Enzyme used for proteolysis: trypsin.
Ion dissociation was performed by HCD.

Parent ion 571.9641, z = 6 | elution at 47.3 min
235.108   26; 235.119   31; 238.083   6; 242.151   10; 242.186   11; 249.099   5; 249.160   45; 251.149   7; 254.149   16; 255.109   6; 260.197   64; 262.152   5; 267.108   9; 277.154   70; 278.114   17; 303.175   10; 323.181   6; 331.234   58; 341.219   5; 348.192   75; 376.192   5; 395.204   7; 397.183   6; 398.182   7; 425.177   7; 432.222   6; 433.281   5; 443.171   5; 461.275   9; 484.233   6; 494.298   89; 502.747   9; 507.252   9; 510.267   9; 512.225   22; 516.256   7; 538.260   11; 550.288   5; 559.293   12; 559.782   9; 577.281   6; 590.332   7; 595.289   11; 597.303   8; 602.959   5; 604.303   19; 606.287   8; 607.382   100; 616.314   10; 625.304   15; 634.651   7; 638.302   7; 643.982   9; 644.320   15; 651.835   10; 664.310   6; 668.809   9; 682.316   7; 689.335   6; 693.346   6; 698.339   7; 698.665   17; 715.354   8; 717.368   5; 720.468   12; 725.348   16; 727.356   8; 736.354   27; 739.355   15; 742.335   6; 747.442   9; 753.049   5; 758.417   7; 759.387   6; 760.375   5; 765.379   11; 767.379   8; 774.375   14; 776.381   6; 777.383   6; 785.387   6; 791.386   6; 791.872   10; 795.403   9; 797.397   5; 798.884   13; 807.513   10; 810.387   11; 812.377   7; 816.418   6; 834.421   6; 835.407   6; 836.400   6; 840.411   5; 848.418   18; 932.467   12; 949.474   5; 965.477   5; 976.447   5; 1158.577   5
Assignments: 260.197: y2 +LK, 331.234: y3 +A, 494.298: y4 +Y, 607.382: y5 +I, 720.468: y6 +I, 807.513: y7 +S, 461.275: y8++ +N, 538.260: b5, 595.289: b6 +G, 682.316: b7 +S, 795.403: b8 +L, 932.467: b9 +H, 559.782: b10++ +K[Carboxymethyl], 484.233: b13+++ +NAM[Oxidation], 644.320: b17+++, 698.665: b18+++ +Y, 774.375: b20+++ +NL, 812.377: b21+++ +N, 242.186: y2-H2O, 254.149: b3-H2O, 577.281: b6-H2O, 664.310: b7-H2O, 777.383: b8-H2O, 840.411: b15-NH3++, 510.267: a5, 348.192: int. IYA, 395.204: int. HGSL, 398.182: int. PHY, 425.177: int. SAEH, 512.225: int. PHYN, 739.355: int. PHYNLN
ID: LSAEHGSLHK[Carboxymethyl]NAM[Oxidation]FVPHYNLNANSIIYALK
Estimated probability: 0.60
Lower-ranked matches: none of these (confidence 0.40)